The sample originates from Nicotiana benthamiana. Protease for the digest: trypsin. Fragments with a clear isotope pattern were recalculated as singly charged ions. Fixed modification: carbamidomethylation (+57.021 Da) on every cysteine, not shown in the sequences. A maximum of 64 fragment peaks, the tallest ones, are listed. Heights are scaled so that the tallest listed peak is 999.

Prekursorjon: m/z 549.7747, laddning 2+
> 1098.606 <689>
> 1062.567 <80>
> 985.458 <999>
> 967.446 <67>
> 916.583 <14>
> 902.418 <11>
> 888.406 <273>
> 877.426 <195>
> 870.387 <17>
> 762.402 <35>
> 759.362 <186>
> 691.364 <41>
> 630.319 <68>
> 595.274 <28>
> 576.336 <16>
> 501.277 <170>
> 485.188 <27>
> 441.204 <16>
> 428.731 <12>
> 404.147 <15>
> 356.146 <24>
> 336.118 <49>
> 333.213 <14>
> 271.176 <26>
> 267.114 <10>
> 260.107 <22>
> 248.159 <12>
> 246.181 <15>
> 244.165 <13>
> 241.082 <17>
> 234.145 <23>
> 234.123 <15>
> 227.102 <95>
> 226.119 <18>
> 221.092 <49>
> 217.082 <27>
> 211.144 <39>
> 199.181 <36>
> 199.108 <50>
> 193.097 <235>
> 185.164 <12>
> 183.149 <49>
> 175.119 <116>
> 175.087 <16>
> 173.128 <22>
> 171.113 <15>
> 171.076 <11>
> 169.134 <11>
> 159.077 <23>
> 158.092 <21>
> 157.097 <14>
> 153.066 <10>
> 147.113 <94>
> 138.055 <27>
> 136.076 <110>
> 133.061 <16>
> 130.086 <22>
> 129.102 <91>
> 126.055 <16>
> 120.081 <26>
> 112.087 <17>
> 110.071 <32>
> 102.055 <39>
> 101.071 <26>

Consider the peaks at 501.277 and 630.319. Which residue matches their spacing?
The spacing of 129.042 matches glutamate (E), whose residue mass is 129.043.

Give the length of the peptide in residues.
9 amino acid residues.

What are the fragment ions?
175.119 [y1] | 501.277 [y4] | 630.319 [y5] | 759.362 [y6] | 888.406 [y7] | 985.458 [y8] | 211.144 [b2] | 158.092 [y1-NH3] | 870.387 [y7-H2O] | 967.446 [y8-H2O] | 183.149 [a2] | 199.108 [int PE-CO] | 226.119 [int PQ] | 227.102 [int PE] | 356.146 [int PEE] | 485.188 [int PEEE] | 101.071 [Q immonium] | 102.055 [E immonium] | 112.087 [R-NH3 immonium]

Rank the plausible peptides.
LPEEEPQTR - 99%

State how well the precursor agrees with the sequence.
By calculation the m/z is 549.7749, which means an error of -0.4 ppm.

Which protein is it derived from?
SANT domain-containing protein (LOC107774544, A0A1S3YBV5, Nicotiana tabacum), residues 690 to 698.

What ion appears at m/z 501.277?
The ion at m/z 501.277 is y4, corresponding to the last 4 residues (PQTR), charge 1+.